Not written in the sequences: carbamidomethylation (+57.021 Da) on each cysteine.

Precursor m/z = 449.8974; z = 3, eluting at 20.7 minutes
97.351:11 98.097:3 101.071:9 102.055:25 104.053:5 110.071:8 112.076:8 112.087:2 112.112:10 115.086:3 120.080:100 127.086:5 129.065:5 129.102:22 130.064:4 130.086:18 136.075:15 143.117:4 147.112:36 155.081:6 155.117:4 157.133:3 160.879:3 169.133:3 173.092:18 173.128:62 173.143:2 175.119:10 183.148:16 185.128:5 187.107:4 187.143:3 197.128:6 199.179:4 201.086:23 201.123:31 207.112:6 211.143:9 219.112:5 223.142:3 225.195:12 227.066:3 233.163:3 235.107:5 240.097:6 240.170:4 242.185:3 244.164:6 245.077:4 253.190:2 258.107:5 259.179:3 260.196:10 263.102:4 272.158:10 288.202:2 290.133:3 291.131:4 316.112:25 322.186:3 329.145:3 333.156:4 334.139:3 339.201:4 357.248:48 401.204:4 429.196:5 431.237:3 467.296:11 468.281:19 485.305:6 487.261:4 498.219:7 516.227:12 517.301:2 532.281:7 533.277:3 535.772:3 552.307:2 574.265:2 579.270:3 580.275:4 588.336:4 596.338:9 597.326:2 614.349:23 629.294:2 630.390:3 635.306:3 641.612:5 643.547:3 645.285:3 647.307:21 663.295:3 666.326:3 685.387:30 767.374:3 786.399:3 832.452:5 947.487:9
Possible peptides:
* SLAEDFAEQPIK - confident
Modifications: none
Calculated monoisotopic mass: 1346.6718 Da
Mass error: -1.1 ppm
Backbone bonds with an ion: 10 of 11
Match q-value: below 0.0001
Peak assignments: Q immonium 101.071; E immonium 102.055; F immonium 120.080; y1-18 129.102; y1-17 130.086; y1 147.112; int LA-28 157.133; int AE-28 173.092; a2 173.128; int PI-28 183.148; int LA 185.128; int AE 201.086; b2 201.123; int PI 211.143; int FA 219.112; int ED-18 227.066; int DF-28 235.107; int EQ-18 240.097; y2-18 242.185; a3 244.164; int ED 245.077; int EQ 258.107; y2 260.196; int DF 263.102; b3 272.158; int AED 316.112; int AEQ 329.145; int DFA 334.139; int QPI 339.201; y3 357.248; b4 401.204; int LAED 429.196; y4-18 467.296; y4-17 468.281; y4 485.305; b5-18 498.219; b5 516.227; y5-18 596.338; y5-17 597.326; y5 614.349; b6-18 645.285; b6 663.295; y6 685.387; y7 832.452; y8 947.487

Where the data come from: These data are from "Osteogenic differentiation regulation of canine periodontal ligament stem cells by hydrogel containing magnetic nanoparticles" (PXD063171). Derived from Canis lupus lupus. Sample conditions: material: periodontal ligament stem cells. Digested with trypsin. Instrument: Q Exactive.